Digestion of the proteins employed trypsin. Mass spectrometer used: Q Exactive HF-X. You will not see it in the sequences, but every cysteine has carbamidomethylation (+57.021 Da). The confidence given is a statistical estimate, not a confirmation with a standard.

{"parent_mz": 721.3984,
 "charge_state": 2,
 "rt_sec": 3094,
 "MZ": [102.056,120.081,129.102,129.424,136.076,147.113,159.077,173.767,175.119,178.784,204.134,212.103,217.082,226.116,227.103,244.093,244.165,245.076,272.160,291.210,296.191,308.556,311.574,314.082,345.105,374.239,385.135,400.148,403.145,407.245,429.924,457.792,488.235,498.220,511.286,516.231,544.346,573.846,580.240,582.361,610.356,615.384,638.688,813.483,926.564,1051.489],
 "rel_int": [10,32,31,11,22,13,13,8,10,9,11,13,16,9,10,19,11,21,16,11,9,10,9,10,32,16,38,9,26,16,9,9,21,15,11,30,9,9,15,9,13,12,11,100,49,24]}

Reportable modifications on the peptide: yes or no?
No, none to report.

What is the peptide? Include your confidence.
DETGIIPTAGIAVGK 99%

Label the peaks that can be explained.
102.056 = immonium E; 129.102 = y1-H2O; 147.113 = y1; 159.077 = int(TG); 204.134 = y2; 217.082 = a2; 245.076 = b2; 272.160 = int(TGI); 374.239 = y4; 385.135 = b4-H2O; 403.145 = b4; 407.245 = y9++; 488.235 = a5; 498.220 = b5-H2O; 511.286 = int(PTAGIA); 516.231 = b5; 544.346 = y6; 615.384 = y7; 813.483 = y9; 926.564 = y10